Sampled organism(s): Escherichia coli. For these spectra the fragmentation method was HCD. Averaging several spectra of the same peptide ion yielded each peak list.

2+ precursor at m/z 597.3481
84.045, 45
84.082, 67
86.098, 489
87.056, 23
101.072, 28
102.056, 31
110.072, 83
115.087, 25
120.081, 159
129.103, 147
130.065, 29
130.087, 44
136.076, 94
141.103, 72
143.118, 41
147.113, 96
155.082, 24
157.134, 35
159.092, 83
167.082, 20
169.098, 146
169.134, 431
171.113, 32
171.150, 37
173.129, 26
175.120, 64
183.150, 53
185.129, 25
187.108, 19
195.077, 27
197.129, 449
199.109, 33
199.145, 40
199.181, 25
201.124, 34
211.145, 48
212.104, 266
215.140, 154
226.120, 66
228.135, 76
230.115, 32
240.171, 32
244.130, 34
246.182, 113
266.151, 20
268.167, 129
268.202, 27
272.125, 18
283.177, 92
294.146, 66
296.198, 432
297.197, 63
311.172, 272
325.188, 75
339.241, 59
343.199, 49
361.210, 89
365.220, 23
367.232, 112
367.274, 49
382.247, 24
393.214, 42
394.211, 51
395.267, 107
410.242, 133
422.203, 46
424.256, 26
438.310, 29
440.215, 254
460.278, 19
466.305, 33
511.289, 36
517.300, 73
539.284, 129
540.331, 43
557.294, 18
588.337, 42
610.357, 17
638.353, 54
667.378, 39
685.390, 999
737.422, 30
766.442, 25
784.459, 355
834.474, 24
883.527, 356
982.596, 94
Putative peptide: (carb)-APVVVPAGVDVK (prob. 99%)
Molecular formula: C54H92N14O16
Monoisotopic mass: 1192.6816 Da
Cleavages seen: 11 of 11
Protein: Large ribosomal subunit protein uL6 (rplF, P0AG55)
Position in protein: 7-18
Species: Escherichia coli
Order not shown by the fragments: none
Peak annotations: y1 = 147.113; y2 = 246.182; y3 = 361.210; y4 = 460.278; y5 = 517.300; y6 = 588.337; y7 = 685.390; y7(2+) = 343.199; y8 = 784.459; y9 = 883.527; y10 = 982.596; y11(2+) = 540.331; b2 = 212.104; b3 = 311.172; b4 = 410.242; y1-18 = 129.103; y1-17 = 130.087; y7-18 = 667.378; y8-18 = 766.442; a1 = 87.056; a3 = 283.177; a4 = 382.247; PAG internal = 226.120; AGV internal = 228.135; VPA internal = 268.167; GVD internal = 272.125; PVV internal = 296.198; VPAG internal = 325.188; VVPA internal = 367.232; PVVV internal = 395.267; PAGVD internal = 440.215; PAGVDV internal = 539.284; imm(K-17) = 84.082; PVV internal iso1 = 297.197